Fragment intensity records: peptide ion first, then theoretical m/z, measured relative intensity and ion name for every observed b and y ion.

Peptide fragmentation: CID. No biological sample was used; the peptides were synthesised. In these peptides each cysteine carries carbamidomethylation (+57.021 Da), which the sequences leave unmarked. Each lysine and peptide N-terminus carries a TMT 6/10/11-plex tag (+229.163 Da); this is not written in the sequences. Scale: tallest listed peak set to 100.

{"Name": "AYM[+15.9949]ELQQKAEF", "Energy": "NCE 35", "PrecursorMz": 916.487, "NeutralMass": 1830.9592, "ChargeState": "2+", "masses": [301.207,464.271,611.306,723.424,733.908,740.349,766.387,769.426,833.947,851.482,853.433,979.541,981.491,1092.625,1109.550,1221.668,1368.703,1531.766], "heights": [9,11,4,22,42,15,1,42,100,17,11,19,11,25,8,14,6,8], "ion": ["b1+","b2+","b3+","y4+","b8++","b4+","y10++","b9++","b10++","y5+","b5+","y6+","b6+","y7+","b7+","y8+","y9+","y10+"]}

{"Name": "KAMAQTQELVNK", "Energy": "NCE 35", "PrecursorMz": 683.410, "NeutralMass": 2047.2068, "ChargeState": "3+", "masses": [294.218,329.736,376.276,395.257,416.260,430.775,490.319,494.804,530.814,545.328,587.428,589.387,609.357,630.361,658.465,673.879,702.471,730.421,731.400,779.955,789.506,831.514,836.976,860.543,959.572,988.601,1060.620,1089.649,1188.679,1217.708,1259.716,1346.750], "heights": [2,6,19,13,3,11,84,38,1,32,9,75,52,1,4,77,39,100,66,56,5,30,28,9,11,13,10,5,2,2,2,2], "ion": ["b1++","b2++","y1+","b3++","y5++","b4++","y2+","b5++","y7++","b6++","b1+","y3+","b7++","y9++","b2+","b8++","y4+","b9++","y11++","b10++","b3+","y5+","b11++","b4+","y6+","b5+","y7+","b6+","y8+","b7+","y9+","b8+"]}

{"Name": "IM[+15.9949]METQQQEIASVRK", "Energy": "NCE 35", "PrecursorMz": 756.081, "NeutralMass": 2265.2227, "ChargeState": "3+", "masses": [343.254,451.803,962.495], "heights": [50,100,100], "ion": ["b1+","y6++","y14++"]}

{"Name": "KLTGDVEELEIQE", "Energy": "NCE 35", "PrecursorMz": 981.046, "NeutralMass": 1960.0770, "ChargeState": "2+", "masses": [536.842,587.428,601.363,665.885,700.512,722.427,786.948,801.560,843.490,907.519,973.608,1072.677,1201.719,1330.762,1443.846,1572.889,1685.973], "heights": [1,3,5,15,1,19,100,1,45,30,3,3,4,4,4,6,6], "ion": ["b6++","b1+","b7++","b8++","b2+","b9++","b10++","b3+","b11++","b12++","b5+","b6+","b7+","b8+","b9+","b10+","b11+"]}

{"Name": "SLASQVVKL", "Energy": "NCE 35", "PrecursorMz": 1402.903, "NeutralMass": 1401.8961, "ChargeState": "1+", "masses": [430.286,489.360,501.323,588.355,687.497,716.414,815.482,902.587,914.551,973.624,1086.708,1271.809], "heights": [2,7,3,14,6,20,32,9,33,7,8,100], "ion": ["b2+","y2+","b3+","b4+","y4+","b5+","b6+","y6+","b7+","y7+","y8+","b8+"]}

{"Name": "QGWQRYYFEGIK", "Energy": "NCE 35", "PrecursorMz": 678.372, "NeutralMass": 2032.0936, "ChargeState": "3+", "masses": [358.229,376.276,415.250,443.248,489.360,524.780,546.381,601.330,606.312,652.864,716.893,729.388,744.367,772.878,809.933,822.492,829.420,838.443,885.489,985.556,1148.619,1211.616,1358.684,1487.727], "heights": [14,48,7,29,14,10,93,19,17,7,10,14,86,29,14,33,31,100,2,17,14,2,2,5], "ion": ["b1+","y1+","b2+","b5++","y2+","b6++","y3+","b3+","b7++","y8++","y9++","b4+","b9++","b10++","y10++","y5+","b11++","y11++","b5+","y6+","y7+","b7+","b8+","b9+"]}

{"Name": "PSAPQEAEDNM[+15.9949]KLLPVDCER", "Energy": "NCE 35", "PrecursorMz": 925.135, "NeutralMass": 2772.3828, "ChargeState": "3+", "masses": [464.192,485.292,775.340,810.426,839.446,867.939,888.424,943.490,967.979,1000.032,1001.508,1039.526,1145.056,1154.553,1155.606,1268.596,1300.143], "heights": [56,22,56,67,22,11,22,22,56,56,22,11,33,56,100,22,11], "ion": ["y3+","b3+","y6+","y11++","b6+","y12++","y7+","b13++","y14++","b14++","y8+","b8+","y17++","b9+","b17++","b10+","b19++"]}

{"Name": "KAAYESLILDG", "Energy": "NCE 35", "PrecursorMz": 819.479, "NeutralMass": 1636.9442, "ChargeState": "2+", "masses": [511.308,554.824,587.428,611.366,658.465,667.908,724.450,729.502,781.963,892.566,1021.608,1108.640,1221.724,1334.808], "heights": [9,18,1,55,2,100,27,2,93,1,3,2,4,2], "ion": ["b5++","b6++","b1+","b7++","b2+","b8++","b9++","b3+","b10++","b4+","b5+","b6+","b7+","b8+"]}

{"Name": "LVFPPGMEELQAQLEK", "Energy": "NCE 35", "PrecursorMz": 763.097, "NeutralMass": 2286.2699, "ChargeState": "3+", "masses": [343.254,376.276,409.253,442.323,473.282,505.318,529.824,589.391,594.345,618.402,658.867,686.444,724.387,746.461,752.898,783.497,817.498,840.518,849.950,923.485,945.557,971.559,973.019,1058.641,1100.601,1229.644,1342.728,1470.786,1541.823], "heights": [18,74,2,16,32,100,4,81,5,46,5,7,9,40,9,2,25,7,5,4,14,12,9,2,7,11,9,5,4], "ion": ["b1+","y1+","y5++","b2+","y6++","y2+","y7++","b3+","y8++","y3+","y9++","b4+","y10++","y4+","y11++","b5+","y5+","b6+","y13++","y14++","y6+","b7+","y15++","y7+","b8+","b9+","b10+","b11+","b12+"]}

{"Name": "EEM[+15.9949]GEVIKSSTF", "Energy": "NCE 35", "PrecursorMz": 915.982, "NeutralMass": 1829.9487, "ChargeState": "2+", "masses": [488.255,695.886,739.402,782.918,798.456,821.355,833.442,1010.608], "heights": [50,100,50,100,100,50,100,100], "ion": ["b2+","b8++","b9++","b10++","y5+","b5+","b11++","y7+"]}

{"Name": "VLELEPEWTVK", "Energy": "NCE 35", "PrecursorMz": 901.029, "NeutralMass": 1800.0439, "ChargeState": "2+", "masses": [329.239,376.276,442.323,446.260,475.344,559.308,571.365,576.392,684.449,736.914,762.471,813.492,910.545,988.567,1039.587,1117.609,1225.667,1230.693,1326.714,1359.736,1425.783,1472.820], "heights": [17,50,17,2,13,13,28,15,30,7,24,100,4,96,15,20,7,24,4,13,20,20], "ion": ["b1+","y1+","b2+","y5++","y2+","y7++","b3+","y3+","b4+","y10++","y4+","b5+","b6+","y6+","b7+","y7+","b8+","y8+","b9+","y9+","b10+","y10+"]}

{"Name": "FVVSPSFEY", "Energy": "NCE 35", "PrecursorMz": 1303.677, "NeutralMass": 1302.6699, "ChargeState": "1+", "masses": [377.239,476.307,575.375,642.277,662.407,729.309,759.460,828.377,846.492,927.446,993.561,1122.603], "heights": [12,42,70,11,100,7,2,5,18,3,31,96], "ion": ["b1+","b2+","b3+","y5+","b4+","y6+","b5+","y7+","b6+","y8+","b7+","b8+"]}

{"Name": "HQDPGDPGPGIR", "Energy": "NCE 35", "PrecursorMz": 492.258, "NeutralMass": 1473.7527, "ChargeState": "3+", "masses": [221.642,248.147,298.679,305.661,354.187,356.193,367.229,382.698,433.230,440.212,442.277,499.299,517.249,554.773,596.352,610.315,650.828,711.378,768.400,865.453,879.416], "heights": [1,2,24,21,2,2,5,5,34,100,6,5,2,1,52,23,1,2,1,6,9], "ion": ["y4++","b2++","y6++","b3++","b4++","y7++","b1+","b5++","y9++","b6++","y4+","y5+","b8++","y11++","y6+","b3+","b11++","y7+","y8+","y9+","b6+"]}

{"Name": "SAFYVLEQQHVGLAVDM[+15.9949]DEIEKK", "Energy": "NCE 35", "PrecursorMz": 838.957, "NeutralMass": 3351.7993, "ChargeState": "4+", "masses": [367.270,376.276,488.334,535.308,552.855,610.369,683.886,686.715,698.371,716.875,733.534,741.400,766.409,772.087,790.934,794.920,797.440,815.102,826.453,851.462,882.995,886.980,910.524,911.505,936.514,961.039,993.184,994.028,1029.569,1039.566,1067.546,1093.598,1125.059,1167.625,1189.580,1295.683], "heights": [5,8,5,2,27,2,20,15,8,58,2,5,75,8,18,22,20,8,12,15,10,15,18,100,10,38,10,12,18,12,5,5,10,8,5,18], "ion": ["y2++","y1+","y4++","b3+","y5++","y6++","y7++","y14+++","b4+","b10++","y2+","y8++","b11++","y16+++","y9++","b12++","b5+","y17+++","y10++","b13++","y11++","b14++","b6+","y12++","b15++","y13++","b22+++","b16++","y14++","b7+","b17++","y15++","b18++","b8+","b19++","b9+"]}